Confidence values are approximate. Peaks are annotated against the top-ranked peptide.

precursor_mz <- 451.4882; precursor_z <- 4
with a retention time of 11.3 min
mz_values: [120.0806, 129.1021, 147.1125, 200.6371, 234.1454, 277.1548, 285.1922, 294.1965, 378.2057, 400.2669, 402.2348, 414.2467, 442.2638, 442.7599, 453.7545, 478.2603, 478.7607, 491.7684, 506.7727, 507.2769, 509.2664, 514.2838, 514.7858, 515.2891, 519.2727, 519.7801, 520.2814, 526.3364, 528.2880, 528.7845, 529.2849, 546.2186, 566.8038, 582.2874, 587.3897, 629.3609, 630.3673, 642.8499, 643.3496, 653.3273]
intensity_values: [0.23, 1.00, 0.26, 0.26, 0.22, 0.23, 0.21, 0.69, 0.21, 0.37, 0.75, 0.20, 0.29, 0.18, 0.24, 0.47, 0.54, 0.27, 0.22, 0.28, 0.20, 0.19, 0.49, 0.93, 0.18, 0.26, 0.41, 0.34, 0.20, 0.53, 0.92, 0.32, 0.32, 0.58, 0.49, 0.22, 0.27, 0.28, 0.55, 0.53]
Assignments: y1 = 147.1125, y5 = 587.3897, y5²⁺ = 294.1965, y8²⁺ = 453.7545, y10²⁺ = 566.8038, y10³⁺ = 378.2057, y1-H2O = 129.1021, y5-H2O²⁺ = 285.1922, y9-H2O²⁺ = 509.2664, b5-H2O = 582.2874, b6-H2O = 653.3273, int PEGFD = 546.2186, F immonium = 120.0806
Proposed peptide: ELNKDAPEGFDPSKKK (probable, 90%)
Calculated monoisotopic mass: 1801.9210 Da | Mass error: +1.5 ppm | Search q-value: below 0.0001 | Measured neutral mass: 1801.924 Da

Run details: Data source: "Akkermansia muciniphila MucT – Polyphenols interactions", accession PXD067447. Sample source (organism): Akkermansia muciniphila ATCC BAA-835. Sample conditions: strain: MucT (ATCC BAA-835); material: cells; medium: basal medium; treatment: vehicle control; time: 21 h. The enzyme used for digestion was trypsin. MS2 spectra: HCD, acquired on Orbitrap Exploris 480.